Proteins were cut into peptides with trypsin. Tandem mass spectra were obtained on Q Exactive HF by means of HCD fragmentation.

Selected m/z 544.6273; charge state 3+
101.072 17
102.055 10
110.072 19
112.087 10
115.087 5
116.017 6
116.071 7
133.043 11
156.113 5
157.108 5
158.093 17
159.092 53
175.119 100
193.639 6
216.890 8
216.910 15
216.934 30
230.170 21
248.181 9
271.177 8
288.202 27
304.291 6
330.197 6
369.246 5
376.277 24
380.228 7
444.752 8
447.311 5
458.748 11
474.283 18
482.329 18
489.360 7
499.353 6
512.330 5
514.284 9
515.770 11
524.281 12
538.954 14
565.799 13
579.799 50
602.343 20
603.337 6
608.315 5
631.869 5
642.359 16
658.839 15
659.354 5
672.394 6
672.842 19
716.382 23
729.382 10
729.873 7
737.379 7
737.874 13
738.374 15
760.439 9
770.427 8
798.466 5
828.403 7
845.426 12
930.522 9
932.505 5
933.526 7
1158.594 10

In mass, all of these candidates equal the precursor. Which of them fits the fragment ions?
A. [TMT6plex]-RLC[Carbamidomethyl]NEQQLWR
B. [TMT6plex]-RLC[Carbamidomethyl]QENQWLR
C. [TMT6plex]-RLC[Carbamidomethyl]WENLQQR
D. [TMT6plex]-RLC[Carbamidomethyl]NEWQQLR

Chosen: B ([TMT6plex]-RLC[Carbamidomethyl]QENQWLR). b and y ions matched in the spectrum: 10 for A, 15 for B, 5 for C and 7 for D.

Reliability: 99%
Marked peaks: y1 +R = 175.119, y2 +L = 288.202, y3 +W = 474.283, y4 +Q = 602.343, y5 +N = 716.382, y6 +E = 845.426, b1++ +[TMT6plex]-R = 193.639, b2 +L = 499.353, b3++ +C[Carbamidomethyl] = 330.197, b5++ +QE = 458.748, b6++ +N = 515.770, b7 +Q = 1158.594, b7++ = 579.799, b8++ +W = 672.842, b9++ +L = 729.382, y1-H2O = 157.108, y1-NH3 = 158.093, y2-NH3 = 271.177, y6-NH3 = 828.403, b2-NH3 = 482.329, b3-NH3 = 642.359, b4-NH3 = 770.427, precursor-NH3+++ = 538.954, imm(Q) = 101.072, imm(E) = 102.055, imm(R-NH3) = 112.087, imm(C(cam)) = 133.043, imm(W) = 159.092, intact tag = 230.170